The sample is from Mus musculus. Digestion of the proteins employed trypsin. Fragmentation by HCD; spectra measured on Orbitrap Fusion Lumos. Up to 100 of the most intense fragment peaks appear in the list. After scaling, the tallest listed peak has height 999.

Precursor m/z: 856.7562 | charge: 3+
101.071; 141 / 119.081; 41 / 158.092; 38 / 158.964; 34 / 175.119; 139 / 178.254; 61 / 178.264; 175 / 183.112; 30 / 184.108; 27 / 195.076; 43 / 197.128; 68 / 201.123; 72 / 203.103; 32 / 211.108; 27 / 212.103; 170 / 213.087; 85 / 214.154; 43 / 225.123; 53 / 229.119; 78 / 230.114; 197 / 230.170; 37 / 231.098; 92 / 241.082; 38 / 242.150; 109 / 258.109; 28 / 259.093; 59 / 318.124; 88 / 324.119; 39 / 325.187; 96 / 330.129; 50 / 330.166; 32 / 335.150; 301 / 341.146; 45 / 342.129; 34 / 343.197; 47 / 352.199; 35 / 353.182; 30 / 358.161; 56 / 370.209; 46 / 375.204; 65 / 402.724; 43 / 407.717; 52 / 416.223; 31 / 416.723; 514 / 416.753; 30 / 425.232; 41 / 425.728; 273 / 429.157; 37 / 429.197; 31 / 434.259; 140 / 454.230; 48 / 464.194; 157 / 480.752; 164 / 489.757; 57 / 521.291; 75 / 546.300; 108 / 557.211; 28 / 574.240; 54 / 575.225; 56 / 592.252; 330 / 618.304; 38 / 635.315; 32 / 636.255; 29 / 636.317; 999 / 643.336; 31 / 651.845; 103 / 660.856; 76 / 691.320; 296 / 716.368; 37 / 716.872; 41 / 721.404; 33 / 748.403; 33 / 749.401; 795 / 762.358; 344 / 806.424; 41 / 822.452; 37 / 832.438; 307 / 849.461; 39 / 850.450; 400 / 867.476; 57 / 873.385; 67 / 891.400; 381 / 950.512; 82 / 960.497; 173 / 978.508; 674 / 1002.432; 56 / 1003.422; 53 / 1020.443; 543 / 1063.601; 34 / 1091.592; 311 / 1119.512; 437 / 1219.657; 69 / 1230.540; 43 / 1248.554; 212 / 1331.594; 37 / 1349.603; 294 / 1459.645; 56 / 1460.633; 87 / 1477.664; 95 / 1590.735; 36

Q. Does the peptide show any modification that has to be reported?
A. Yes, report a TMTpro tag on the N-terminus and carbamidomethylation on C18.

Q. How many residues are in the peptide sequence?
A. 19 residues.

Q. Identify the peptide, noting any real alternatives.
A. [TMTpro]-ESDLTQLQTEVEEAVQEC[Carbamidomethyl]R - very strong

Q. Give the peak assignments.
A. immonium Q at 101.07 | y1-17 at 158.09 | y1 at 175.12 | internal DL-28 at 201.12 | internal TE-28 at 203.10 | internal TQ-18 at 212.10 | internal TE-18 at 213.09 | internal QL-28 at 214.15 | internal DL at 229.12 | internal TQ at 230.11 | internal TE at 231.10 | internal EE-18 at 241.08 | internal QL at 242.15 | internal QE at 258.11 | internal EE at 259.09 | y2-17 at 318.12 | internal LTQ-18 at 325.19 | internal EEA at 330.13 | internal DLT at 330.17 | y2 at 335.15 | internal LTQ at 343.20 | internal EVE at 358.16 | internal QLQ at 370.21 | internal VEEA at 429.20 | b1 at 434.26 | y3 at 464.19 | b2 at 521.29 | y4-18 at 574.24 | y4-17 at 575.23 | y4 at 592.25 | b3-18 at 618.30 | b3 at 636.32 | y5 at 691.32 | a4 at 721.40 | b4 at 749.40 | y6 at 762.36 | a5 at 822.45 | b5-18 at 832.44 | b5 at 850.45 | y7-18 at 873.39 | y7 at 891.40 | a6 at 950.51 | b6-18 at 960.50 | b6 at 978.51 | y8-18 at 1002.43 | y8-17 at 1003.42 | y8 at 1020.44 | a7 at 1063.60 | b7 at 1091.59 | y9 at 1119.51 | b8 at 1219.66 | y10-18 at 1230.54 | y10 at 1248.55 | y11-18 at 1331.59 | y11 at 1349.60 | y12-18 at 1459.65 | y12-17 at 1460.63 | y12 at 1477.66 | y13 at 1590.74

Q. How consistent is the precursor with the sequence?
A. The calculated m/z equals 856.7521; accordingly, the error equals +4.7 ppm.